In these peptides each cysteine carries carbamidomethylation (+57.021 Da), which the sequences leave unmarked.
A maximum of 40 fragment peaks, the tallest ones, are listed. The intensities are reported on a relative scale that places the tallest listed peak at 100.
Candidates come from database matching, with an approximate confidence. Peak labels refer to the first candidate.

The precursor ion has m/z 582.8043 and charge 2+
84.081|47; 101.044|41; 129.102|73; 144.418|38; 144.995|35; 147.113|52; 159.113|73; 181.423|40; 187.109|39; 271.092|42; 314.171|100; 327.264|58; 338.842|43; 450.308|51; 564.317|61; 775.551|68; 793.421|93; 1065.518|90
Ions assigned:
ion	m/z
y1	147.113
y5	564.317
y7	793.421
b2	187.109
y1-H2O	129.102
a2	159.113
Imm-K-NH3	84.081
Candidates, best first:
1. VSGQTQFNGVK: 99%
Modified residues: none
Theoretical neutral mass: 1163.5935 Da
Error: +0.5 ppm
Bond coverage: 4 of 10
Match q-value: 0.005

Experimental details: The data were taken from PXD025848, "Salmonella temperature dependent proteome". Derived from Salmonella enterica subsp. enterica serovar Typhimurium str. 14028S. The study examines how Salmonella Typhimurium adapts its proteome to growth outside the host, combining nutrient-rich (LB) or minimal (PCN) medium with growth temperatures from 8 °C to 37 °C. Whole-cell lysates of wild-type cultures at late-log phase were analysed by label-free quantification, with three biological replicates per condition. Each lower temperature was compared with 37 °C in the same medium. Experimental condition: strain: 14028s (NCTC 12023); genotype: wild type; material: whole cell lysate; treatment: growth temperature 20 °C; medium: LB medium. Protease for the digest: trypsin. Acquisition instrument: Q Exactive.